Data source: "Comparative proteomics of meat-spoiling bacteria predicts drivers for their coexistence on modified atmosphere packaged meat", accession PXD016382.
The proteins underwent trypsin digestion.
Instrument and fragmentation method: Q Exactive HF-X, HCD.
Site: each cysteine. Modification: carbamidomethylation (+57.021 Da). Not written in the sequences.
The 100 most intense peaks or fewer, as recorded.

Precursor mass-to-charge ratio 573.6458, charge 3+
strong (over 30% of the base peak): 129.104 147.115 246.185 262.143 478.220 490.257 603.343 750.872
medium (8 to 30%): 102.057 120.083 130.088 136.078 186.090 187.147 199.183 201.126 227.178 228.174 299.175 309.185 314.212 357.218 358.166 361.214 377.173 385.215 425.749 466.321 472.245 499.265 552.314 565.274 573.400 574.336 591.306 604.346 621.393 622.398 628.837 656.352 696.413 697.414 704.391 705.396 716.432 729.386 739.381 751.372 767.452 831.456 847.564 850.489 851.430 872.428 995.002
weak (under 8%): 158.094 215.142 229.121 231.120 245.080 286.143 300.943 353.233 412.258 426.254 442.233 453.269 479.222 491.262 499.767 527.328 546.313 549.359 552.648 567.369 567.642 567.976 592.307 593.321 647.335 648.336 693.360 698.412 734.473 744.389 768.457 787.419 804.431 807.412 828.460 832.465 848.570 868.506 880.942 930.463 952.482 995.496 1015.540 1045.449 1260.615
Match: RPVITEATM[Oxidation]LITDDK
Chance of being right: 99%
Runners-up: none
PTMs: oxidation on M9; Elemental formula: C73H127N19O26S; Share of listed intensity explained: 42%; Protein match: Large ribosomal subunit protein uL23 (rplW, A0AAW9JV42); Location: 9-23; Protein's organism: Carnobacterium maltaromaticum; Observed mass: 1717.916 Da; Order not shown by the fragments: R1-V3
Fragment annotation: 129.104 y1-H2O+, 147.115 y1+, 262.143 y2+, 478.220 y4+, 704.391 y6+, 591.306 y5+, 696.413 b6+, 102.057 imm E, 767.452 b7+, 425.749 b8-H2O++, 130.088 y1-NH3+, 499.265 b9-H2O++, 850.489 b8-H2O+, 697.414 b6+ iso1, 851.430 y7+, 466.321 b4+, 377.173 y3+, 552.314 precursor-CH4SO+++, 314.212 int. VIT, 705.396 y6+ iso1, 426.254 b8-H2O++ iso1, 1015.540 b9+, 552.648 precursor-CH4SO+++ iso1, 567.642 precursor-H2O+++, 567.369 b5+, 768.457 b7+ iso1, 479.222 y4+ iso1, 549.359 b5-H2O+, 592.307 y5+ iso1, 567.976 precursor-H2O+++ iso1, 499.767 b9-H2O++ iso1, 868.506 b8+, 353.233 b3+, 698.412 b6+ iso2, 952.482 y8+